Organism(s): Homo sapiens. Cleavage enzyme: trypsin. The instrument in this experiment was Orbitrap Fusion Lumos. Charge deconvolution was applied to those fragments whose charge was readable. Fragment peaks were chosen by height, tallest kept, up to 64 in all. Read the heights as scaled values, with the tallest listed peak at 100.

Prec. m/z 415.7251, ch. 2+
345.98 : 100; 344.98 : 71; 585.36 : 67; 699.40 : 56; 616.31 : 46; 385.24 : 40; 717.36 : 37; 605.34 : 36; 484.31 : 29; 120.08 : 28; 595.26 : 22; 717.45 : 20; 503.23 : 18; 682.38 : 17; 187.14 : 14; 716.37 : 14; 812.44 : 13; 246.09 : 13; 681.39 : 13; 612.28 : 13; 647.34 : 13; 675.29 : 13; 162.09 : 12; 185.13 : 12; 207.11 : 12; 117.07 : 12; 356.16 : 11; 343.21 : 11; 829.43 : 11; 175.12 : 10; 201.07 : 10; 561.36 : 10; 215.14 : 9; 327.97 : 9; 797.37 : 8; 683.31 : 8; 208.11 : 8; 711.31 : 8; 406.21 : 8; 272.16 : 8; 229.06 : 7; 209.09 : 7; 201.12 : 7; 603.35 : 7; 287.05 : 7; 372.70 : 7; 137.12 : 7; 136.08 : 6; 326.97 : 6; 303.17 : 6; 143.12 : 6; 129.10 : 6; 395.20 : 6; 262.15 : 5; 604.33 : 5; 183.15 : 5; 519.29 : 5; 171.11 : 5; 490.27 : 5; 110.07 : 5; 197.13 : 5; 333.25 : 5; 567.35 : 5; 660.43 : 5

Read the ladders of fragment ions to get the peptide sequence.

For precursor m/z 415.7251 and charge 2+: neutral mass 829.436 Da.

y fragments, read from the C-terminus, starting with one water and one proton (19.018):
y1 185.13: +166.11 = R(+10.01)
y2 272.16: +87.03 = S
y3 385.24: +113.08 = L/I
y4 484.31: +99.07 = V
y5 585.36: +101.05 = T
y6 699.40: +114.04 = N
From: last y ion; to: whole peptide (MH+); difference: 131.04 = M

The matched peptide is MNTVLSR[Label:13C(6)15N(4)], calculated mass 829.436 Da. Note that the steps do not separate L from I.

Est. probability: 0.99
Fragment matches: {"185.13": "y1", "229.06": "b2-NH3", "246.09": "b2", "272.16": "y2", "385.24": "y3", "484.31": "y4", "567.35": "y5-H2O", "585.36": "y5", "681.39": "y6-H2O", "682.38": "y6-NH3", "699.40": "y6"}